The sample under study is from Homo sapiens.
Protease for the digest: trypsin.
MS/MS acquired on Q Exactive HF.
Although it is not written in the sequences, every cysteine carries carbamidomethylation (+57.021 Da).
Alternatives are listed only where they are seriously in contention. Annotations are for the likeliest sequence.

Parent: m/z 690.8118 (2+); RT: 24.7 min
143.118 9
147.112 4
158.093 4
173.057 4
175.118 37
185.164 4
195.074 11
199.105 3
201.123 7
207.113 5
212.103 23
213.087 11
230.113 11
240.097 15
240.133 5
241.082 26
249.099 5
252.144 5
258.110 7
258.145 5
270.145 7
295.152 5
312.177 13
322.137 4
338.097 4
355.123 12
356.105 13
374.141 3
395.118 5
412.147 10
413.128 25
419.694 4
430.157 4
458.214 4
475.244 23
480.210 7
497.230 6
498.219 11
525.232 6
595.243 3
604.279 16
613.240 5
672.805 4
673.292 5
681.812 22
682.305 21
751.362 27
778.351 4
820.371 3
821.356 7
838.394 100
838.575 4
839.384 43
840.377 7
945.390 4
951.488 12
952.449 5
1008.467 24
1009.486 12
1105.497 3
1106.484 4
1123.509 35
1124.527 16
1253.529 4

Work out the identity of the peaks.
m/z 175.118: y1
m/z 312.177: y2
m/z 475.244: y3
m/z 604.279: y4
m/z 751.362: y5
m/z 838.394: y6
m/z 419.694: y6^2
m/z 1123.509: y9
m/z 258.110: b2
m/z 430.157: b4
m/z 158.093: y1-17
m/z 295.152: y2-17
m/z 458.214: y3-17
m/z 820.371: y6-18
m/z 821.356: y6-17
m/z 1105.497: y9-18
m/z 1106.484: y9-17
m/z 240.097: b2-18
m/z 241.082: b2-17
m/z 355.123: b3-18
m/z 356.105: b3-17
m/z 412.147: b4-18
m/z 413.128: b4-17
m/z 525.232: b5-18
m/z 613.240: b6-17
m/z 595.243: b10-17^2
m/z 230.113: a2
m/z 681.812: p-18^2
m/z 682.305: p-17^2
m/z 173.057: internal DG
m/z 201.123: internal IS
m/z 240.133: internal GIS-18
m/z 258.145: internal GIS

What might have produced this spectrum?
QEDGISFEYHR
Certainty: 99%
Also possible: -

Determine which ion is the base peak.
m/z 838.394 is due to y6, that is, the last 6 residues (SFEYHR), charge 1+.

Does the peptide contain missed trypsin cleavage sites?
Zero.

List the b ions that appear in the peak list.
b2 and b4.